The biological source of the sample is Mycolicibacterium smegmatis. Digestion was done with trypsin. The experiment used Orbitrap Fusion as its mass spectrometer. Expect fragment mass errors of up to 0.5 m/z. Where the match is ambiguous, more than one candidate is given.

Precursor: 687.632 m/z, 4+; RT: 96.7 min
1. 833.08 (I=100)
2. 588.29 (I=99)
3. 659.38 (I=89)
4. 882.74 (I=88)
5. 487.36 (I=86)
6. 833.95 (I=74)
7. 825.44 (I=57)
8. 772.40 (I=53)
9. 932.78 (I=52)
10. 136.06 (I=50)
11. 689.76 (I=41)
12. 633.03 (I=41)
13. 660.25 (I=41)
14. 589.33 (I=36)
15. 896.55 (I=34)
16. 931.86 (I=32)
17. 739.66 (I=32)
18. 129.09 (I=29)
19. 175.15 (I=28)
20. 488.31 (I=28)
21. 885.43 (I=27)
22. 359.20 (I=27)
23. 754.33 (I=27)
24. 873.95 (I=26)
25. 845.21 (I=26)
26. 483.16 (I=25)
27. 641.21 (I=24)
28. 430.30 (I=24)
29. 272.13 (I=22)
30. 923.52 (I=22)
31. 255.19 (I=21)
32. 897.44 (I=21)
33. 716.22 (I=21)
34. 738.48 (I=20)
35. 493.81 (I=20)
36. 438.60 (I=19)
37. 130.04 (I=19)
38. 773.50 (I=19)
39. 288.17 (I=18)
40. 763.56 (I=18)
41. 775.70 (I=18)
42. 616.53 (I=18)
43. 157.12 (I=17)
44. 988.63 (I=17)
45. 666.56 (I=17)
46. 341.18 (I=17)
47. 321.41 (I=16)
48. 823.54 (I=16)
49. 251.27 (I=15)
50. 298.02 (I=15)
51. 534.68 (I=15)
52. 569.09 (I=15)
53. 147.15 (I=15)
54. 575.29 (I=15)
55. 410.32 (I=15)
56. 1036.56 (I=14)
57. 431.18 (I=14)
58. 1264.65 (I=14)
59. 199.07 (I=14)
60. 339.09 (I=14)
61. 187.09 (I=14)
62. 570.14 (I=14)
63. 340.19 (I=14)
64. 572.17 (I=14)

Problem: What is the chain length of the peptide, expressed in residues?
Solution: Peptide length = 27 residues.

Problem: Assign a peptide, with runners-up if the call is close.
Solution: IKVTGHDGTVQQLTADVVLIATGASPR
How sure: near certain, 99%
Other candidates: -

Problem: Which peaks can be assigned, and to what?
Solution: 157.12: y1-H2O; 175.15: y1; 255.19: y2-NH3; 272.13: y2; 341.18: b3 or y3-H2O; 359.20: y3; 430.30: y4; 487.36: y5; 488.31: y5 iso1; 493.81: b14^3; 569.09: b11^2; 588.29: y6; 589.33: y6 iso1; 633.03: b12^2; 659.38: y7; 660.25: y7 iso1; 689.76: b13^2; 739.66: b14^2; 772.40: y8; 773.50: y8 iso1; 775.70: b15^2; 833.08: b16^2; 882.74: b17^2; 885.43: y9; 931.86: b18^2; 988.63: b19^2; 1264.65: b12